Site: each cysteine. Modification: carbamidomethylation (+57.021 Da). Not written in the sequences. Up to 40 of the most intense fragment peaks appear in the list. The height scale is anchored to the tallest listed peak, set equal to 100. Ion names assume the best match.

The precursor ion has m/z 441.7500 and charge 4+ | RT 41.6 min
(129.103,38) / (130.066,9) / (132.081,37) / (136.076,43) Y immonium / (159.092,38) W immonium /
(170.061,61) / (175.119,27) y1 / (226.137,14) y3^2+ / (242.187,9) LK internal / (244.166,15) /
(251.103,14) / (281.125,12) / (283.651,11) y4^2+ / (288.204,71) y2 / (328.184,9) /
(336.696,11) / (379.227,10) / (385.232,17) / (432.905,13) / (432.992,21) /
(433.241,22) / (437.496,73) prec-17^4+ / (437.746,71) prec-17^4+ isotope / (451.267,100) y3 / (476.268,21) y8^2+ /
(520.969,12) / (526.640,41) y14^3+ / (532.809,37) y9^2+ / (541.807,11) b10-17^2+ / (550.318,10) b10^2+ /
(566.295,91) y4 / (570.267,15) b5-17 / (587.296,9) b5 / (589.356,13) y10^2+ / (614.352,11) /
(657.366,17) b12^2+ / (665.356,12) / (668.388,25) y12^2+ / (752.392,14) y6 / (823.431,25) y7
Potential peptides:
1. WNKGTILKASVDYIR (prob. 90%)
PTMs: none
Formula: C81H130N22O22
Calculated mass: 1762.9730 Da
Precursor error: -1.2 ppm
Intensity explained: 71%
Neutral mass: 1762.971 Da

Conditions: The sample was prepared from Homo sapiens. Proteins were cut into peptides with trypsin. Acquired with HCD fragmentation.